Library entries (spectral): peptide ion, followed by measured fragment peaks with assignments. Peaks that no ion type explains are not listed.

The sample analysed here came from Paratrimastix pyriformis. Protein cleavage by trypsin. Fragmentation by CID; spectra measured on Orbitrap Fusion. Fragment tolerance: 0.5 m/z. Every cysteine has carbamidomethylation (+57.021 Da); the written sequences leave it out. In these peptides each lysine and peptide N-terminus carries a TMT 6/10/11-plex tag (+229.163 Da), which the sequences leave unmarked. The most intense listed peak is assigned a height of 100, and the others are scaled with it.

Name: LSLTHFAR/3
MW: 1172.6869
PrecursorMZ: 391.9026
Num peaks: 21
120.18 4 immonium F
158.14 5 y1-17
175.20 30 y1
229.16 4 y2-17
246.22 22 y2
265.77 92 y4^2
316.22 28 y5^2
343.32 3 b1
376.22 16 y3-17
382.44 29 b5-18^2
385.94 100 parent-18^3
412.32 3 b2-18
430.25 21 b2
431.11 3 b2+i
464.77 8 b6^2
530.30 62 y4
531.33 8 y4+i
543.45 60 b3
626.48 31 b4-18
631.43 10 y5
644.50 78 b4
ID confidence: almost certain

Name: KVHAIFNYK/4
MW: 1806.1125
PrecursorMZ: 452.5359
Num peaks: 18
299.14 15 b4^3
327.52 55 y3^2
336.83 36 b5^3
343.88 3 b2^2
376.56 64 y1
385.81 38 b6^3
400.92 25 y4^2
412.48 46 b3^2
423.74 75 b7^3
478.12 30 b8^3
504.50 100 b5^2
539.33 30 y2
540.45 5 y2+i
577.96 35 b6^2
635.02 45 b7^2
636.47 16 y3-17
653.53 22 y3
800.62 7 y4
ID confidence: almost certain

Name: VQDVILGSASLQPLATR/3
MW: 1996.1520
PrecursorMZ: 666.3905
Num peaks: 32
276.16 8 y2
347.19 4 y3
449.26 15 b6^2
477.76 26 b7^2
512.38 17 b8-18^2
521.29 16 b8^2
539.34 4 y5-18
544.27 4 a3
547.86 58 b9-18^2
557.22 92 y5 or b9^2
591.40 51 b10-18^2
600.34 25 b10^2
647.93 100 b11-18^2
657.27 14 b11^2
671.37 6 b4
685.33 53 y6
686.47 8 y6+i
720.87 14 b12^2
784.48 27 b5
798.50 16 y7
799.59 3 y7+i
861.37 14 b15^2
885.48 26 y8
886.56 5 y8+i
897.56 13 b6
898.59 2 b6+i
911.99 4 b16^2
954.58 3 b7
956.59 5 y9
1041.56 3 b8
1112.73 3 b9
1440.84 3 b12
ID confidence: almost certain

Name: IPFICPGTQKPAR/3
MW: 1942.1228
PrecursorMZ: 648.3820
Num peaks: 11
315.28 14 a1
343.29 35 y3 or b1
542.49 13 y8^2
587.38 5 b3
642.57 12 parent-18^3
679.05 9 y10^2
752.33 3 y11^2
800.88 100 y12^2 or b10^2
860.42 5 b5
861.31 4 b5+i
1083.64 6 y8
ID confidence: almost certain